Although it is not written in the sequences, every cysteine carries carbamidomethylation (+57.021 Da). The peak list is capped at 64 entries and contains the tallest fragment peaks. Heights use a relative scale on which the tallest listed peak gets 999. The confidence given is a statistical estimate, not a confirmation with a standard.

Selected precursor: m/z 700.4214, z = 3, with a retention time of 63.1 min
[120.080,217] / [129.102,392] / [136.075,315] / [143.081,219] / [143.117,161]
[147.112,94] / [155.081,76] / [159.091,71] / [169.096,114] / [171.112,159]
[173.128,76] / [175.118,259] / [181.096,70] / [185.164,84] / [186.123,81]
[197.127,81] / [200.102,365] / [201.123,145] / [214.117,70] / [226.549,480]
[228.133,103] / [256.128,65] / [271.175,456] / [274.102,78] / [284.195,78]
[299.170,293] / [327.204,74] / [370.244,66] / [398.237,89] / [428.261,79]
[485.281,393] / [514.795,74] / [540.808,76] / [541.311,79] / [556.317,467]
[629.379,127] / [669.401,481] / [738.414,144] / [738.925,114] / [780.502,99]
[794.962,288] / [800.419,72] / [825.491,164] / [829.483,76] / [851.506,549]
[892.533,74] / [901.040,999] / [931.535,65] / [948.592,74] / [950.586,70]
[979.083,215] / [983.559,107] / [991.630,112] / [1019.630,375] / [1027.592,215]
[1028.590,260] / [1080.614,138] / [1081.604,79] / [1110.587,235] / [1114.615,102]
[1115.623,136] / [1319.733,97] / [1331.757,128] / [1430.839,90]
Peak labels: 175.118 (y1 +R); 186.123 (y3^2 +PV); 428.261 (y4 +G); 485.281 (y5 +G); 556.317 (y6 +A); 669.401 (y7 +I); 825.491 (y9 +GV); 983.559 (y11 +GT); 1080.614 (y12 +P); 540.808 (y12^2); 1319.733 (y15 +PAA); 738.414 (y16^2 +R); 794.962 (y17^2 +L); 851.506 (y18^2 +L); 901.040 (y19^2 +V); 979.083 (y21^2 +GV); 143.081 (b2 +AA); 200.102 (b3 +G); 299.170 (b4 +V); 398.237 (b5 +V); 780.502 (b8 +LLR); 948.592 (b10 +PA); 1019.630 (b11 +A); 1430.839 (b16); 892.533 (y19-NH3^2); 271.175 (a4); 370.244 (a5); 991.630 (a11); 155.081 (internal PG); 169.096 (internal PA); 197.127 (internal PV); 228.133 (internal AGV); 256.128 (internal PGT); 284.195 (internal VIA); 541.311 (y12^2 isotope)
Top candidate: AAGVVLLRPAAPGTGVIAGGPVR (confidence 0.99)
Monoisotopic mass: 2098.2375 Da; Mass error: +2.3 ppm; Bond coverage: 17 of 22; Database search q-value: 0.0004

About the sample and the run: Sample details: material: tomb wall material. The proteins underwent trypsin digestion. Instrument for these spectra: Orbitrap Exploris 480.